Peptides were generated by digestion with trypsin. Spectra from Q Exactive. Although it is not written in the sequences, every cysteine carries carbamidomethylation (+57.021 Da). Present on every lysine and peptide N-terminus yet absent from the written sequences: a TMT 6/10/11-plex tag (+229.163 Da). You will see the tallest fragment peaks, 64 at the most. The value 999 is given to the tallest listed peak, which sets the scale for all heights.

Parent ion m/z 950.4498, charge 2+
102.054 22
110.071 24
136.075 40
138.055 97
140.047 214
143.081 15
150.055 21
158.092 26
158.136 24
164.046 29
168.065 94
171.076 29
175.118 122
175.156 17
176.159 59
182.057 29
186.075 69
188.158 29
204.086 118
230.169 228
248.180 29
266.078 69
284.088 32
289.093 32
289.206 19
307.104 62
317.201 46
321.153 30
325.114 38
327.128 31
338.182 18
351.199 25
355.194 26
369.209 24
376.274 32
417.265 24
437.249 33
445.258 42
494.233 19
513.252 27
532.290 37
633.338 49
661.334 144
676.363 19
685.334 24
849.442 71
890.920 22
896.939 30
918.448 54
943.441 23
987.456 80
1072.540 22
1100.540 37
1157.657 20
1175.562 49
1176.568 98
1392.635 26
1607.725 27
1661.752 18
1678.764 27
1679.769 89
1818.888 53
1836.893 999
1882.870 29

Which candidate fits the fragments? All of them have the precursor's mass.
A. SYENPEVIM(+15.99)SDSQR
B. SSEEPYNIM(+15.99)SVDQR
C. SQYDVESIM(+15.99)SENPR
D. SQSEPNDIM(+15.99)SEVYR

The answer is D, SQSEPNDIM(+15.99)SEVYR. b and y ions with a match: 2 for A, 2 for B, 3 for C and 9 for D.

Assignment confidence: 99%
Ions assigned:
ion	m/z
y1	175.118
y2	338.182
y3	437.249
b1	317.201
b2	445.258
b3	532.290
b4	661.334
b7	987.456
b8	1100.540
y1-NH3	158.092
y2-NH3	321.153
y7-CH4SO	849.442
y10-CH4SO	1175.562
a1	289.206
a2	417.265
a4	633.338
a8	1072.540
p-CH4SO^2+	918.448
Imm-E	102.054
Imm-Y	136.075
intact tag	230.169